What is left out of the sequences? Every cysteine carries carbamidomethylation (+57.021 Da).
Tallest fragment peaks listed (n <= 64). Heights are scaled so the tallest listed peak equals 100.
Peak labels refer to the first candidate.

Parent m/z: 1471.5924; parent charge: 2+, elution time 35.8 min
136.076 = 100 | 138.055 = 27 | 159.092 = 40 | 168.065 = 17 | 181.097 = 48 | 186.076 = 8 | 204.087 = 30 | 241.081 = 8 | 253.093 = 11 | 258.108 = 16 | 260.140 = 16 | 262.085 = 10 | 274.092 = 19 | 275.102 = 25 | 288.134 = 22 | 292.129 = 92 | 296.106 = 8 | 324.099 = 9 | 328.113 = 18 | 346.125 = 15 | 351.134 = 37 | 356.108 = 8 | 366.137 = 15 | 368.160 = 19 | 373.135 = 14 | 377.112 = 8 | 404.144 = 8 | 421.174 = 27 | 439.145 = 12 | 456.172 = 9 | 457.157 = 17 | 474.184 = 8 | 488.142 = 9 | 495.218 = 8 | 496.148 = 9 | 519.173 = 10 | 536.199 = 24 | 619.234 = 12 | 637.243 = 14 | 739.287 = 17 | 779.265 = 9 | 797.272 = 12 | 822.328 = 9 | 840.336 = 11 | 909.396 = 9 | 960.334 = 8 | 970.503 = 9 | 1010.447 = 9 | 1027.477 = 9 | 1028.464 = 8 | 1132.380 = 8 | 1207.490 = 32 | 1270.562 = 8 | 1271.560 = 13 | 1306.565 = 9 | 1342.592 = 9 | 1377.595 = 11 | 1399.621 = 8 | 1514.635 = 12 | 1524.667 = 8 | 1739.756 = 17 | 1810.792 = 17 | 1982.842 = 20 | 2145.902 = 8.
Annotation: 368.16 -> y2+ +WY | 1207.49 -> y9+ | 1306.57 -> y10+ +V | 1377.60 -> y11+ +A | 1524.67 -> y12+ +F | 1739.76 -> y15+ +GSA | 1810.79 -> y16+ +A | 1982.84 -> y18+ +GD | 2145.90 -> y19+ +Y | 292.13 -> b2+ +YQ | 421.17 -> b3+ +E | 536.20 -> b4+ +D | 637.24 -> b5+ +T | 797.27 -> b6+ +C | 960.33 -> b7+ +Y | 1132.38 -> b9+ +GD | 275.10 -> b2-NH3+ | 404.14 -> b3-NH3+ | 519.17 -> b4-NH3+ | 619.23 -> b5-H2O+ | 779.27 -> b6-H2O+ | 253.09 -> int(HD) | 258.11 -> int(QE) | 260.14 -> int(TW-CO) | 262.09 -> int(TC) | 288.13 -> int(TW) | 296.11 -> int(CY-CO) | 324.10 -> int(CY) | 328.11 -> int(EDT-H2O) | 346.13 -> int(EDT) | 373.14 -> int(QED) | 377.11 -> int(DTC) | 474.18 -> int(QEDT) | 495.22 -> int(HDLE) | 496.15 -> int(CYGD) | 136.08 -> imm(Y) | 159.09 -> imm(W)
Interpretation: YQEDTCYGDAGSAFAVHDLEEDTWY (99%)
PTMs: only the fixed ones
Calculated monoisotopic mass: 2941.1661 Da
Share of listed intensity explained: 64%
Cleavages seen: 13 of 24
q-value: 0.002
Measured neutral mass: 2941.170 Da
Cleavage: one end was not made by the enzyme
Order not shown by the fragments: Y1-Q2, G8-D9, G11-A13, H17-T23, W24-Y25

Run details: The sample is from Homo sapiens. Recorded for this sample: material: serum; clinical group: HLA-conferred type 1 diabetes risk; time: time of delivery. Digest: trypsin. Recorded with HCD fragmentation (instrument: Q Exactive HF).